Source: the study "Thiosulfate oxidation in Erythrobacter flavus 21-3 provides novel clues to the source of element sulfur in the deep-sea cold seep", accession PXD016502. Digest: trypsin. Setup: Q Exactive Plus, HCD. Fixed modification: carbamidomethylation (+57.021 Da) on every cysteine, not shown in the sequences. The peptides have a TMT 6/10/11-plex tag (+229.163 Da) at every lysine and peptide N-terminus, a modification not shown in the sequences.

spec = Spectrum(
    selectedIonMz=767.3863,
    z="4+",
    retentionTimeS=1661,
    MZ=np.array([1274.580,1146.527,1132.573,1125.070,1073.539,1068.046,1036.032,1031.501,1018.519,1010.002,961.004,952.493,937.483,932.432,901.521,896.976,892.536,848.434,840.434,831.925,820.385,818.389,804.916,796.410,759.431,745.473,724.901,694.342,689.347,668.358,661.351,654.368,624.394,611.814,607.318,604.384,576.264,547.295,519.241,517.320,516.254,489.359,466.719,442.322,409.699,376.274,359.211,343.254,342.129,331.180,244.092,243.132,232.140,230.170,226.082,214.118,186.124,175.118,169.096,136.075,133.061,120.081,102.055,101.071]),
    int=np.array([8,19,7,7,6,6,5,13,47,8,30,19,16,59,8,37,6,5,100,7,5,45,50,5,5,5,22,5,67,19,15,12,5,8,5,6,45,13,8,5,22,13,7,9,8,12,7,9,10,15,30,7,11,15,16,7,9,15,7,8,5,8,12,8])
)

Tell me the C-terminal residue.
Arginine [R].

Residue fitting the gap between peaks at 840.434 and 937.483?
The separation is 97.049, consistent with proline (P) at residue mass 97.053.

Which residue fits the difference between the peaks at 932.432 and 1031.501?
A gap of 99.069 fits valine (V), residue mass 99.068.

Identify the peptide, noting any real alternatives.
ECGIENVDQLACLLERPGEHGLATR
Certainty: 0.99
Alternatives: none

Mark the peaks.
{"imm Q": 101.071, "imm E": 102.055, "y1": 175.118, "internal NV-CO": 186.124, "internal NV": 214.118, "internal EN-H2O": 226.082, "intact tag": 230.170, "internal IE": 243.132, "internal EN": 244.092, "b1": 359.211, "b2": 519.241, "y10^2": 547.295, "b3": 576.264, "y11^2": 611.814, "y6": 654.368, "a4": 661.351, "y12^2": 668.358, "b4": 689.347, "y13^2": 724.901, "y14^2": 804.916, "b5": 818.389, "y15-NH3^2": 831.925, "y8": 840.434, "y16^2": 896.976, "b6": 932.432, "y9": 937.483, "y17-NH3^2": 952.493, "y17^2": 961.004, "y18-NH3^2": 1010.002, "y18^2": 1018.519, "b7": 1031.501, "y19^2": 1068.046, "y20^2": 1125.070, "b8": 1146.527, "b9": 1274.580}

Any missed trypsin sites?
None present.